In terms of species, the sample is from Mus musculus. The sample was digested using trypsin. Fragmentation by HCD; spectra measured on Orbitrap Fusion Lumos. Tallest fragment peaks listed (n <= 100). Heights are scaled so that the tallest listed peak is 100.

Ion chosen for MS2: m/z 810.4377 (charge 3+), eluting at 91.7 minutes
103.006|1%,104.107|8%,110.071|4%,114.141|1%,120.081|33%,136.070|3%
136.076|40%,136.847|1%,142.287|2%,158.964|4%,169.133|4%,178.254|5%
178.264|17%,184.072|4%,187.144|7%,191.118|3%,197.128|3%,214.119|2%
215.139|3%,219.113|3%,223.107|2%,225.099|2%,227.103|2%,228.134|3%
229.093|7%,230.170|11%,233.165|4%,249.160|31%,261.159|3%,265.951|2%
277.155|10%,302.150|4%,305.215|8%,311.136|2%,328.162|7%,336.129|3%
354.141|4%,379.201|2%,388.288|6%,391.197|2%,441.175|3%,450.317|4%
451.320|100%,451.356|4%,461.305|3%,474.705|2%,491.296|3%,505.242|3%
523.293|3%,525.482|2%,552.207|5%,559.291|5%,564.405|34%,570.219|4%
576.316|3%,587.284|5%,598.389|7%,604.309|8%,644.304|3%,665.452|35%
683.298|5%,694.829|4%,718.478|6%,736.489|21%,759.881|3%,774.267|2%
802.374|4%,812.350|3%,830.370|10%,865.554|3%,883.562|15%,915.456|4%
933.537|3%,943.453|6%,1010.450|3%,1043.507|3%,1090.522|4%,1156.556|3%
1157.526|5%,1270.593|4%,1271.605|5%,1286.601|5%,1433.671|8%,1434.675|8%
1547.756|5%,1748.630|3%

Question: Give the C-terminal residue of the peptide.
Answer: Lysine, symbol K.

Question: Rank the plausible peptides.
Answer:
#1 YLNNVIESHTDFIFATIK(+304.21) (99%)

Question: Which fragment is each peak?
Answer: imm. H (110.07) | imm. F (120.08) | imm. Y (136.08) | internal TI-CO (187.14) | internal FA-CO (191.12) | internal TI-H2O (197.13) | internal NV (214.12) | internal TI (215.14) | internal FA (219.11) | internal SH (225.10) | internal LN (228.13) | internal NN (229.09) | internal FI-CO (233.17) | a2 (249.16) | internal FI (261.16) | b2 (277.16) | whole tag (305.22) | internal NNV (328.16) | internal ESH-H2O (336.13) | internal ESH (354.14) | b3 (391.20) | internal SHTD (441.18) | y1 (451.32) | b4 (505.24) | y2 (564.41) | a5 (576.32) | b5-NH3 (587.28) | b5 (604.31) | y3 (665.45) | y4-H2O (718.48) | y4 (736.49) | y5-H2O (865.55) | y5 (883.56) | b8-H2O (915.46) | b11 (1286.60) | b12 (1433.67) | b12 isotope (1434.68)

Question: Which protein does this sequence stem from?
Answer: Isoleucine--tRNA ligase, cytoplasmic (Iars1, Q8BU30), residues 1021 to 1038.

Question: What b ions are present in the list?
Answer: b2, b3, b4, b5, b11 and b12.